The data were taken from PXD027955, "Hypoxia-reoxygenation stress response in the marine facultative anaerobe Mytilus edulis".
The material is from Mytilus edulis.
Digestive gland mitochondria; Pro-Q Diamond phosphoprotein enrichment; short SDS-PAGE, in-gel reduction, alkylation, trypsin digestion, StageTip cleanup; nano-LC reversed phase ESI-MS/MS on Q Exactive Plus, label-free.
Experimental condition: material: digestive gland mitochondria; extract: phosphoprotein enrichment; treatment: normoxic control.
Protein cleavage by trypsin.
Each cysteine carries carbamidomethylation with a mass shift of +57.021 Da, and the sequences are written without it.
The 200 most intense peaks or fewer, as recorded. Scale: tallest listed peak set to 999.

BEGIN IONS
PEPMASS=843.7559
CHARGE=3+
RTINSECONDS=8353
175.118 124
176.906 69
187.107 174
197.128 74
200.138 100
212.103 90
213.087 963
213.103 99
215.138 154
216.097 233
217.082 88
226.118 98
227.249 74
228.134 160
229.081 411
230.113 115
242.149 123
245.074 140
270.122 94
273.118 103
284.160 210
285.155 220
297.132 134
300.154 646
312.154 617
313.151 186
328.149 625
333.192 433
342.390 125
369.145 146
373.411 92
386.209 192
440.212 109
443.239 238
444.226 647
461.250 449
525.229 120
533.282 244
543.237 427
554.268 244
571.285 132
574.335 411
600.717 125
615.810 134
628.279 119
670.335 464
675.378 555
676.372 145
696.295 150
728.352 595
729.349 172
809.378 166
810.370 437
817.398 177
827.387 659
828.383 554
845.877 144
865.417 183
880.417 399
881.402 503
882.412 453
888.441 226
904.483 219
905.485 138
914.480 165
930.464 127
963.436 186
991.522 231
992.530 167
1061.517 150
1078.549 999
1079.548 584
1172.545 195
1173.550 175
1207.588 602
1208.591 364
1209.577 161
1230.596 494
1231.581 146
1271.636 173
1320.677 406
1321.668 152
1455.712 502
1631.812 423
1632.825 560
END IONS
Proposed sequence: (+42.01)-ADVNTGNLAPDVLESSTQTIQWK
Confidence: 99%
Error: +2.5 ppm
Explained intensity: 69%
Backbone bonds with an ion: 14 of 22
From protein: Dolichyldiphosphatase (MEDL_6285, A0A8S3QAS3)
Protein positions: 2-24
Species: Mytilus edulis
Observed mass: 2528.246 Da
Order taken from the database: A1-D2, N4-T5, G6-L8, P10-V12, T17-Q18, W22-K23
Matched peaks: int. TI-H2O = 197.128, int. NL-CO = 200.138, int. TQ-H2O = 212.103, int. PD = 213.087, int. TI = 215.138, int. NT = 216.097, int. ES = 217.082, int. NL = 228.134, b2 = 229.081, int. TQ = 230.113, int. IQ = 242.149, int. NTG = 273.118, int. GNL = 285.155, a3 = 300.154, int. PDV = 312.154, b3 = 328.149, y2 = 333.192, y3-H2O = 443.239, y3-NH3 = 444.226, y3 = 461.250, b5-H2O = 525.229, b5 = 543.237, y4 = 574.335, y5 = 675.378, b7-H2O = 696.295, b8-H2O = 809.378, b8-NH3 = 810.370, b8 = 827.387, b8 isotope = 828.383, b9-H2O = 880.417, b9-NH3 = 881.402, b9-NH3 isotope = 882.412, y7 = 904.483, y7 isotope = 905.485, y8 = 991.522, y8 isotope = 992.530, y9-NH3 = 1061.517, y9 = 1078.549, y9 isotope = 1079.548, y10 = 1207.588, y10 isotope = 1208.591, b12 = 1209.577, y11 = 1320.677, y11 isotope = 1321.668, y14 = 1631.812, y14 isotope = 1632.825